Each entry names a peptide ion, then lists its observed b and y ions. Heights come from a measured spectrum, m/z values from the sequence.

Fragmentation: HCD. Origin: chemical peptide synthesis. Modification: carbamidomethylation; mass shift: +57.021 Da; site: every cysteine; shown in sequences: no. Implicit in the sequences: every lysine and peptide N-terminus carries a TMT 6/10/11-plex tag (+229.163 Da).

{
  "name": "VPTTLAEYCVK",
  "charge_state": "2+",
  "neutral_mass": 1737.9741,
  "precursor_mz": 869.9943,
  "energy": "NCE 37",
  "mz": [329.239, 376.276, 475.344, 527.339, 628.387, 635.375, 741.471, 798.438, 812.508, 927.481, 941.551, 998.518, 1104.614, 1111.602, 1212.650, 1264.645, 1313.697, 1410.750],
  "h": [100, 63, 19, 4, 11, 29, 10, 30, 7, 20, 13, 24, 6, 9, 7, 6, 4, 42],
  "ion": ["b1", "y1", "y2", "b3", "b4", "y3", "b5", "y4", "b6", "y5", "b7", "y6", "b8", "y7", "y8", "b9", "y9", "y10"]
}

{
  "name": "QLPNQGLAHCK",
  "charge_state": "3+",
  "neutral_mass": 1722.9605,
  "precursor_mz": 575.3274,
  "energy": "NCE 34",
  "mz": [337.186, 358.229, 372.705, 376.276, 429.247, 457.758, 471.313, 521.787, 536.306, 594.838, 627.335, 673.365, 674.853, 682.409, 683.877, 744.402, 810.467, 857.486, 867.489, 914.508, 980.573, 1051.610, 1253.662],
  "h": [84, 18, 27, 29, 5, 11, 56, 2, 100, 13, 20, 65, 8, 16, 13, 42, 8, 3, 40, 7, 18, 26, 2],
  "ion": ["y3^2", "b1", "y4^2", "y1", "y5^2", "y6^2", "b2", "y7^2", "y2", "b9^2", "y9^2", "y3", "b10^2", "b4", "y10^2", "y4", "b5", "y5", "b6", "y6", "b7", "b8", "y9"]
}

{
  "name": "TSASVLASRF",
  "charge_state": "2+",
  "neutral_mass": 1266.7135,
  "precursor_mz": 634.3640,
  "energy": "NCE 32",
  "mz": [166.086, 322.187, 331.218, 409.219, 418.250, 480.257, 489.287, 551.825, 576.319, 593.341, 675.387, 692.409, 779.441, 788.472, 850.478, 859.509, 937.510, 946.541],
  "h": [6, 3, 27, 6, 15, 8, 16, 100, 40, 13, 93, 8, 17, 69, 17, 40, 49, 16],
  "ion": ["y1", "y2", "b1", "y3", "b2", "y4", "b3", "b9^2", "b4", "y5", "b5", "y6", "y7", "b6", "y8", "b7", "y9", "b8"]
}

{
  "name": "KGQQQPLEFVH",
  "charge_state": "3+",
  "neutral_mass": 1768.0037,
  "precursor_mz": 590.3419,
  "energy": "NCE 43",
  "mz": [156.077, 255.145, 294.218, 322.728, 386.758, 402.214, 450.787, 514.816, 563.343, 587.428, 619.885, 644.450, 684.406, 772.508, 900.567, 1028.625],
  "h": [100, 8, 3, 4, 17, 1, 37, 100, 10, 5, 17, 1, 10, 5, 6, 6],
  "ion": ["y1", "y2", "b1^2", "b2^2", "b3^2", "y3", "b4^2", "b5^2", "b6^2", "b1", "b7^2", "b2", "b8^2", "b3", "b4", "b5"]
}

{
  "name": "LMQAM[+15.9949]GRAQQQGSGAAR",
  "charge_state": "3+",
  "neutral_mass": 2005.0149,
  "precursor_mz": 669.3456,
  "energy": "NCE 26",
  "mz": [175.119, 246.156, 317.193, 343.254, 374.215, 461.247, 474.295, 517.278, 518.268, 565.295, 593.805, 602.353, 616.826, 646.327, 667.323, 673.390, 680.855, 744.884, 766.871, 773.395, 774.385, 816.911, 820.426, 832.391, 845.422, 880.940, 902.444, 916.459, 973.481],
  "h": [100, 5, 5, 55, 13, 13, 38, 8, 37, 13, 42, 43, 5, 37, 5, 45, 8, 7, 7, 5, 37, 5, 8, 15, 13, 20, 25, 17, 43],
  "ion": ["y1", "y2", "y3", "b1", "y4", "y5", "b2", "b7^2", "y6", "y11^2", "y12^2", "b3", "b9^2", "y7", "y13^2", "b4", "b10^2", "b11^2", "y15^2", "b12^2", "y8", "b13^2", "b5", "y16^2", "b14^2", "b15^2", "y9", "b16^2", "y10"]
}

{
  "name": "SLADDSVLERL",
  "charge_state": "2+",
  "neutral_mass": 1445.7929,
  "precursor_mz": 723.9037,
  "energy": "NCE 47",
  "mz": [132.102, 288.203, 317.202, 417.246, 430.286, 501.323, 530.330, 616.350, 629.398, 658.356, 716.430, 731.377, 818.409, 831.457, 917.478, 946.484, 1017.521, 1030.562, 1130.605, 1159.604],
  "h": [5, 51, 99, 21, 73, 34, 8, 49, 5, 2, 38, 100, 67, 16, 14, 1, 6, 2, 2, 5],
  "ion": ["y1", "y2", "b1", "y3", "b2", "b3", "y4", "b4", "y5", "b10^2", "y6", "b5", "b6", "y7", "b7", "y8", "y9", "b8", "y10", "b9"]
}

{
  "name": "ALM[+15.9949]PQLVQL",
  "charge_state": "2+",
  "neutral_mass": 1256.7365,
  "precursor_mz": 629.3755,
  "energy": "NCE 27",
  "mz": [260.160, 359.229, 414.291, 472.313, 561.327, 697.424, 786.438, 899.522, 998.591],
  "h": [70, 16, 5, 2, 80, 9, 55, 73, 100],
  "ion": ["y2", "y3", "b2", "y4", "b3", "y6", "b5", "b6", "b7"]
}

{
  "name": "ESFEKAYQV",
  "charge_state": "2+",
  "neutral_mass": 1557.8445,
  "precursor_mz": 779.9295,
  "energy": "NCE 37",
  "mz": [246.145, 359.213, 446.245, 540.310, 575.829, 593.313, 657.361, 721.390, 722.356, 837.503, 966.546, 1079.614, 1113.614, 1150.651, 1200.646, 1313.714],
  "h": [4, 61, 32, 62, 91, 20, 100, 93, 59, 26, 15, 6, 8, 7, 22, 5],
  "ion": ["y2", "b1", "b2", "b5^2", "b6^2", "b3", "b7^2", "b8^2", "b4", "y5", "y6", "b5", "y7", "b6", "y8", "b7"]
}

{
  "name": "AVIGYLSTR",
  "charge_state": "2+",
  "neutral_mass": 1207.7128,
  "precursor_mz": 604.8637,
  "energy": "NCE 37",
  "mz": [175.119, 276.167, 301.207, 363.199, 400.276, 476.283, 513.360, 570.381, 639.346, 696.367, 733.445, 809.452, 846.529, 908.520, 933.561],
  "h": [56, 8, 67, 8, 63, 8, 35, 91, 5, 39, 100, 47, 33, 44, 19],
  "ion": ["y1", "y2", "b1", "y3", "b2", "y4", "b3", "b4", "y5", "y6", "b5", "y7", "b6", "y8", "b7"]
}